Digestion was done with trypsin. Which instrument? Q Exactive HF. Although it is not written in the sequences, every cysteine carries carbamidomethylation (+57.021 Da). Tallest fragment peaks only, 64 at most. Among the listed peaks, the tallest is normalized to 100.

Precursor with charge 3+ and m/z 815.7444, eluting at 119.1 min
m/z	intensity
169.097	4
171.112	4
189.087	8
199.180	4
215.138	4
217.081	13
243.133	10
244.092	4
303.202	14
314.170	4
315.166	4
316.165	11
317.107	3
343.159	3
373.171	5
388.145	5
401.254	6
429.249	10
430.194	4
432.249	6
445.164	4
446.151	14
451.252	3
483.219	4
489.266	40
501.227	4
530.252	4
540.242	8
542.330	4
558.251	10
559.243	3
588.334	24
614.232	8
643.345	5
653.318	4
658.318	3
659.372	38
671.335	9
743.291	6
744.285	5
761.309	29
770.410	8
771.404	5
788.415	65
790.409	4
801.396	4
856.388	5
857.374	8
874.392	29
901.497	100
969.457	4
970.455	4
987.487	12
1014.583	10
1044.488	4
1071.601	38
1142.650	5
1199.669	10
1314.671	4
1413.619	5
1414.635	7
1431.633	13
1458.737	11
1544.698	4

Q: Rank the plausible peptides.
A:
1. SENDPAFILGSDGAGIIEAVGEGVK (secure, 99%)

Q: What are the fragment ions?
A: 169.097 = PA internal | 171.112 = LG internal | 189.087 = a2 | 215.138 = IE-CO internal | 217.081 = b2 | 243.133 = IE internal | 244.092 = EN internal | 303.202 = y3 | 314.170 = IEA internal | 316.165 = PAF internal | 317.107 = GSDG internal | 343.159 = VGEG internal | 373.171 = LGSD internal | 429.249 = PAFI internal | 432.249 = y4 | 446.151 = b4 | 451.252 = y9++ | 489.266 = y5 | 542.330 = PAFIL internal | 588.334 = y6 | 659.372 = y7 | 743.291 = b7-H2O | 744.285 = b7-NH3 | 761.309 = b7 | 770.410 = y8-H2O | 788.415 = y8 | 856.388 = b8-H2O | 857.374 = b8-NH3 | 874.392 = b8 | 901.497 = y9 | 969.457 = b9-H2O | 970.455 = b9-NH3 | 987.487 = b9 | 1014.583 = y10 | 1044.488 = b10 | 1071.601 = y11 | 1142.650 = y12 | 1199.669 = y13 | 1413.619 = b15-H2O | 1431.633 = b15 | 1458.737 = y16